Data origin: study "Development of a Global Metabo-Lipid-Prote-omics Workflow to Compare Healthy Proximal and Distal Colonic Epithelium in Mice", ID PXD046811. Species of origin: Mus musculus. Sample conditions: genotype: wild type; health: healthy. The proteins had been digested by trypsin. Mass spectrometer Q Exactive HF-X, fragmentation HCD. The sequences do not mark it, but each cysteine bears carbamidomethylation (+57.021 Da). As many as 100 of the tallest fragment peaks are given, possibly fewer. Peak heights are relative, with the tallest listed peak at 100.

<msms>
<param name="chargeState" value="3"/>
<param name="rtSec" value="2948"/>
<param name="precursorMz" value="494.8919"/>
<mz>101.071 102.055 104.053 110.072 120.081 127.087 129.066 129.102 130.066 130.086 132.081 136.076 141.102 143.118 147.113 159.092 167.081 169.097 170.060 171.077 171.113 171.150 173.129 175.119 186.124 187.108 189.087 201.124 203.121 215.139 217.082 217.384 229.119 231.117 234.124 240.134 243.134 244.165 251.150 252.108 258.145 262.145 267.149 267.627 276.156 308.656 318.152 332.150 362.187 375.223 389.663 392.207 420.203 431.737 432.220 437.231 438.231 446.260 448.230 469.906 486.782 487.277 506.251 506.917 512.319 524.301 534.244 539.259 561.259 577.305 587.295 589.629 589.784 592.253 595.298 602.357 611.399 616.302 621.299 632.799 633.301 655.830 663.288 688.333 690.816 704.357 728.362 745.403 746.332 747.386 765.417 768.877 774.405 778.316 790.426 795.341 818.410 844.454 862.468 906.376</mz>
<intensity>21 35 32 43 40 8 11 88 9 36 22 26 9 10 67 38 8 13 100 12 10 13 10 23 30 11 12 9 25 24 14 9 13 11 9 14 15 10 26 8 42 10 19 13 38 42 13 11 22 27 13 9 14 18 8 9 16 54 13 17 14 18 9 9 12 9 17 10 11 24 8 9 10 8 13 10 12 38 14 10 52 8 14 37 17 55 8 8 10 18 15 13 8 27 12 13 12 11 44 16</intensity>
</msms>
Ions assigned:
mz,ion
147.113,y1
276.156,y2
375.223,y3
446.260,y4
577.305,y5
592.253,y10++
437.231,b3
534.244,b4
267.627,b4++
663.288,b5
332.150,b5++
778.316,b6
389.663,b6++
906.376,b7
129.102,y1-H2O
130.086,y1-NH3
258.145,y2-H2O
130.066,y2-NH3++
688.333,y6-NH3
506.251,a4
101.071,imm(Q)
102.055,imm(E)
104.053,imm(M)
110.072,imm(H)
159.092,imm(W)
Candidate peptides:
  WLHN[-17.0265]EDQMAVEK (0.70)
  another sequence or form (0.30)
Neutral mass: 1481.654 Da